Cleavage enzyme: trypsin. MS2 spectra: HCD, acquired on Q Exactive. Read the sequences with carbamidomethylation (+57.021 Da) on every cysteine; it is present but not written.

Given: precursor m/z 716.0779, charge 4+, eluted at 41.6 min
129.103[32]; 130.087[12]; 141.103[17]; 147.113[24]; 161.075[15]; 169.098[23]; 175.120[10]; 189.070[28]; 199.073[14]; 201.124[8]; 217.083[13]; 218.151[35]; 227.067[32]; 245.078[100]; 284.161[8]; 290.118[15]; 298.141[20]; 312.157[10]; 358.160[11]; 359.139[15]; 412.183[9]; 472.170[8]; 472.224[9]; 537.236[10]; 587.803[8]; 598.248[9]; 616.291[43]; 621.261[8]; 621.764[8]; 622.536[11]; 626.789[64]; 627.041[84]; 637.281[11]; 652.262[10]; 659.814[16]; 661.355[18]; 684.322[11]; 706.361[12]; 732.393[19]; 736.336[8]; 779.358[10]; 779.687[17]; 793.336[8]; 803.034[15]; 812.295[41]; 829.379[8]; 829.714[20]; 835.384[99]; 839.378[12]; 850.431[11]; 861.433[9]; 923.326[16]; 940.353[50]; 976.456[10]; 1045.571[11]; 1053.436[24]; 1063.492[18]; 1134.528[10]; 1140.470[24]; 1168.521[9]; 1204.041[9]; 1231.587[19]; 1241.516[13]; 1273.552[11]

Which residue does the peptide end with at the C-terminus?
K, that is, lysine.

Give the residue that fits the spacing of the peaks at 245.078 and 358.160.
Observed difference: 113.082. Matching residue: leucine or isoleucine (L/I). Residue mass: 113.084.

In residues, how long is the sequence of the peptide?
27 residues.

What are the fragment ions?
y1-H2O 129.103; y1-NH3 130.087; int(PA-CO) 141.103; y1 147.113; int(PA) 169.098; y2-NH3 201.124; a2 217.083; y2 218.151; b2-H2O 227.067; b2 245.078; int(PAE) 298.141; b3 358.160; int(PAEN) 412.183; int(PAENGE) 598.248; y12(2+) 616.291; y24(4+) 626.789; y24(4+)+i 627.041; b6-H2O 637.281; y13(2+) 659.814; y6 661.355; y7 732.393; y21(3+) 736.336; y22(3+) 779.358; y22(3+)+i 779.687; y23(3+) 803.034; y24(3+) 835.384; y16(2+) 839.378; y8 861.433; y9 976.456; y10 1063.492; y11 1134.528; y22(2+) 1168.521; y23(2+) 1204.041; y12 1231.587

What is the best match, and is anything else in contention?
1) EDLPAENGETKTEESPASDEAGEKEAK, probability 0.99